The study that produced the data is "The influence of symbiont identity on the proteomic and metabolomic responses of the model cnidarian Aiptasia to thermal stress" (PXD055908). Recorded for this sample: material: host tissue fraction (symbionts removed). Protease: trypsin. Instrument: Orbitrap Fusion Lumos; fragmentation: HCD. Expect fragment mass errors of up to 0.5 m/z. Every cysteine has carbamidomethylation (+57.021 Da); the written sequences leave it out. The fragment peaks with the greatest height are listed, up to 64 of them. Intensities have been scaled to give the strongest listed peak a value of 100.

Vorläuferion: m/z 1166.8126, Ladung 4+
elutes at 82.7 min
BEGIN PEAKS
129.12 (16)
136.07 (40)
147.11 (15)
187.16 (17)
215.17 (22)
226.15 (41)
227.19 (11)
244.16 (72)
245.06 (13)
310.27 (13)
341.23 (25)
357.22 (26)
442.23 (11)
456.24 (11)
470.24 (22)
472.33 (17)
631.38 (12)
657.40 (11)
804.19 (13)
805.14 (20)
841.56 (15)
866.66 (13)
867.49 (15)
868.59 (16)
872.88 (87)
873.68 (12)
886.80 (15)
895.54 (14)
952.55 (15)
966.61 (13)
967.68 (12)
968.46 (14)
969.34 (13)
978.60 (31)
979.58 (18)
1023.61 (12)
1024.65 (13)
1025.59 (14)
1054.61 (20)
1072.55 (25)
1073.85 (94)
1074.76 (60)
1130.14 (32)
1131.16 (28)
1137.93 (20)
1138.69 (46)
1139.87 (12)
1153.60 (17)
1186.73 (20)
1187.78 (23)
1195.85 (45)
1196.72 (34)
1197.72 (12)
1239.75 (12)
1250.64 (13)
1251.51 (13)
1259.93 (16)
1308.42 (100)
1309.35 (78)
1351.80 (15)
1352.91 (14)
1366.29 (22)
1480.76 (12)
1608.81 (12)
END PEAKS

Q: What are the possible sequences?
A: ITIEEALAHPYLEQYYDPQDEPIAEEPFRFETELDDLPK
Conf.: very strong

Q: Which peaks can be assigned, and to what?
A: y1-H2O (129.12); Imm-Y (136.07); y1 (147.11); a2 (187.16); b2 (215.17); y2-H2O (226.15); y2 (244.16); b3-H2O (310.27); y3 (357.22); y4 (472.33); b6 (657.40); y13 2+ (804.19); b14 2+ (805.14); b8 (841.56); y14 2+ (868.59); y22 3+ (872.88); b15 2+ (886.80); y16 2+ or b16 2+ (968.46); b9 (978.60); b9 iso1 (979.58); y18 2+ or b18 2+ (1073.85); y19 2+ or b19 2+ (1137.93); b20-H2O 2+ or y20-H2O 2+ (1186.73); y20 2+ or b20 2+ (1195.85); y21 2+ or b21 2+ (1259.93); y22 2+ (1308.42); b12 (1351.80); b12 iso1 (1352.91); b13 (1480.76); b14 (1608.81)

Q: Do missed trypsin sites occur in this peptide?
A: 1 left uncut: after R29.